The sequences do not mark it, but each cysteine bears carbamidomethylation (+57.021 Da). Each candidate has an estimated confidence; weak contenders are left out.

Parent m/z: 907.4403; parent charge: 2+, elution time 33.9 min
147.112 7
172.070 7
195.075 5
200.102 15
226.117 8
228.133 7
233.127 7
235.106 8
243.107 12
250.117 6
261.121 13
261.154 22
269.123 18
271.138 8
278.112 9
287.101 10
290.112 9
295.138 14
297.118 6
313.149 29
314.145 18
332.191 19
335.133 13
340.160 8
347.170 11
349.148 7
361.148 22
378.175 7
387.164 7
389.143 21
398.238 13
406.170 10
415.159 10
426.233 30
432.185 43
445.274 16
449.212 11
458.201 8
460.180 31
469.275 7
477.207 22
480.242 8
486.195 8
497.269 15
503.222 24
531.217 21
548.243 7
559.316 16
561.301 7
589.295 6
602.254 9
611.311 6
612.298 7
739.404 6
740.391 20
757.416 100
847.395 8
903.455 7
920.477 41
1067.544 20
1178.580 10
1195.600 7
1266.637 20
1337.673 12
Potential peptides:
  AAGNYAAQFYPTNLANK, 99%
Calculated monoisotopic mass: 1812.8795 Da; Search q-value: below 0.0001; Species: Flavobacterium johnsoniae; Precursor neutral mass: 1812.866 Da
Peak assignments: 147.112 y(1), 261.154 y(2), 332.191 y(3), 445.274 y(4), 559.316 y(5), 757.416 y(7), 920.477 y(8), 1067.544 y(9), 1195.600 y(10), 1266.637 y(11), 1337.673 y(12), 200.102 b(3), 314.145 b(4), 477.207 b(5), 548.243 b(6), 739.404 y(7)-H2O, 740.391 y(7)-NH3, 903.455 y(8)-NH3, 1178.580 y(10)-NH3, 589.295 y(10)-H2O 2+, 297.118 b(4)-NH3, 460.180 b(5)-NH3, 531.217 b(6)-NH3, 602.254 b(7)-NH3, 449.212 a(5), 172.070 internal GN, 228.133 internal NL, 233.127 internal YP-CO, 235.106 internal YA, 243.107 internal AGN, 250.117 internal NY-CO, 261.121 internal YP, 271.138 internal AAQ, 278.112 internal NY, 295.138 internal PTN-H2O, 313.149 internal PTN, 335.133 internal GNY, 347.170 internal AQF, 349.148 internal NYA, 406.170 internal AGNY, 426.233 internal PTNL, 497.269 internal PTNLA, 611.311 internal PTNLAN

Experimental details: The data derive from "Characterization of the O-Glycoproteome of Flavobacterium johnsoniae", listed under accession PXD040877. This one is from Flavobacterium johnsoniae UW101. Conditions of this sample: strain: UW101; material: soluble fraction; extract: SDS-PAGE gel bands, trypsin digest. Enzyme used for proteolysis: trypsin. The data come from Orbitrap Fusion Lumos.